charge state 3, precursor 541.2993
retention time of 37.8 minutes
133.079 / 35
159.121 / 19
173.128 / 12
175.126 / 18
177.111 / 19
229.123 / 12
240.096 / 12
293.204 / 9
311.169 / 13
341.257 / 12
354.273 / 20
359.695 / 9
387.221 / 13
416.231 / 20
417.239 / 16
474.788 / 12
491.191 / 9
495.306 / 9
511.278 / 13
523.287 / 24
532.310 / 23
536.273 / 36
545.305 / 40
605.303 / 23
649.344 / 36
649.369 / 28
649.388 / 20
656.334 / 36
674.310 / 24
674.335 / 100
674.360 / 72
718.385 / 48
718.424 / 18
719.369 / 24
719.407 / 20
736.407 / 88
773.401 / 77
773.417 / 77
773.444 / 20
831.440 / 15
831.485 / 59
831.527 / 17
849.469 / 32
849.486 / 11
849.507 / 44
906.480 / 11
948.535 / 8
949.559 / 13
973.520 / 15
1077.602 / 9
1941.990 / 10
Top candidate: GHLDLLSIVEQEIR
Probability correct: 99%
Competing matches: none
Elemental formula: C71H120N20O23 | Calculated monoisotopic mass: 1620.8835 Da | Bonds covered: 7 of 13 | Precursor neutral mass: 1620.876 Da
Interpreted peaks: 417.239 (y3); 545.305 (y4); 674.335 (y5); 773.417 (y6); 973.520 (y8); 536.273 (b5); 649.369 (b6); 736.407 (b7); 849.486 (b8); 948.535 (b9); 474.788 (b9^2); 1077.602 (b10); 656.334 (y5-H2O); 649.344 (y11-NH3^2); 718.385 (b7-H2O); 359.695 (b7-H2O^2); 831.485 (b8-H2O)

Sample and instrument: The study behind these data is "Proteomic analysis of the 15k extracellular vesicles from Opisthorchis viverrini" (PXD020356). The sample analysed here came from Opisthorchis viverrini. The study characterises the proteome of the larger extracellular vesicles (microvesicles pelleting at 15,000 g) released by the liver fluke Opisthorchis viverrini. Vesicles were split into surface-exposed peptides, luminal cargo and membrane-associated proteins, and each fraction was analysed by LC-MS/MS. Experimental condition: material: extracellular vesicles pelleting at 15,000 g (microvesicles); extract: EV cargo (luminal) proteins. Peptides were generated by digestion with trypsin. The spectra were recorded on TripleTOF 6600.